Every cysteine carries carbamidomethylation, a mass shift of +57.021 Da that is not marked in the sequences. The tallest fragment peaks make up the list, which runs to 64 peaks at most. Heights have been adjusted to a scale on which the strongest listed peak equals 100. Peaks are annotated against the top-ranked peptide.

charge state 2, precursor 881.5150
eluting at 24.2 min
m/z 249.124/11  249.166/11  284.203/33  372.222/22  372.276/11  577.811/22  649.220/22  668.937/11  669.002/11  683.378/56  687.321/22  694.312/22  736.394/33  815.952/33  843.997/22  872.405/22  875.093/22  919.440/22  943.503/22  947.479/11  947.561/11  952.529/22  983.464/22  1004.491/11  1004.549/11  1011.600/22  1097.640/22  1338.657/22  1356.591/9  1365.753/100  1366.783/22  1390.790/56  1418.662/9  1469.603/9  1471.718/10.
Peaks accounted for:
  372.222 y4
  1365.753 y14
  683.378 y14^2+
  1390.790 b14
  815.952 y17-18^2+
First choice: IGLIPGDGIGREVIPAGK
How sure: toss-up, 60%
Other contenders: something unlisted (toss-up, 40%)

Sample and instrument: Sample details: organism: Schwanniomyces etchellsii; strain: CECT 11406; material: yeast cells. The digestion used trypsin. MS instrument: TripleTOF 6600+.